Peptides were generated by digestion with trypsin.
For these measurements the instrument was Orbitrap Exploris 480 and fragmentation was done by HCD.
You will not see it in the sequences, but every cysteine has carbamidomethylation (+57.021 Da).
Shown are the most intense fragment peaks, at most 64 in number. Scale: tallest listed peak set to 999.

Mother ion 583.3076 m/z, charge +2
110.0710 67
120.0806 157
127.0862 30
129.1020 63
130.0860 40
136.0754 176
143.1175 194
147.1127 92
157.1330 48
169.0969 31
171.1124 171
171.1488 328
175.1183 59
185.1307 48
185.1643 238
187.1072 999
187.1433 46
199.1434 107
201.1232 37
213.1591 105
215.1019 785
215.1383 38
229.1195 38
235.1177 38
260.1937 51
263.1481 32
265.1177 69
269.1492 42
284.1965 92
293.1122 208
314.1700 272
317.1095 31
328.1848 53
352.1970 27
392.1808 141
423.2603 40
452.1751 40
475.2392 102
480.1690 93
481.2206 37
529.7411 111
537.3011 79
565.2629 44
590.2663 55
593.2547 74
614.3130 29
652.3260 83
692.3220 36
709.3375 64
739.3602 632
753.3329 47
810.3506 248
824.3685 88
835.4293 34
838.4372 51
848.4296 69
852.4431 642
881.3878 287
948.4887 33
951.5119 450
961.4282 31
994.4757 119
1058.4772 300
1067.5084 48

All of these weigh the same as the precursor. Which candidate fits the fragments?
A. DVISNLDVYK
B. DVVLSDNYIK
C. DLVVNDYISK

Answer: B

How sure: 0.99
Peak identities: 129.1020: y1-H2O; 130.0860: y1-NH3; 136.0754: immonium Y; 147.1127: y1; 185.1643: internal VL-CO; 187.1072: a2; 201.1232: internal LS; 213.1591: internal VL; 215.1019: b2; 260.1937: y2; 314.1700: b3; 317.1095: internal SDN; 423.2603: y3; 480.1690: internal SDNY; 537.3011: y4; 652.3260: y5; 739.3602: y6; 852.4431: y7; 951.5119: y8
Probable co-eluting peptide: VVYEVVPHDGGWAYR, charge 3, m/z 582.96; its peaks: 175.1183: y1; 199.1434: b2; 709.3375: y6; 824.3685: y7; 961.4282: y8; 1058.4772: y9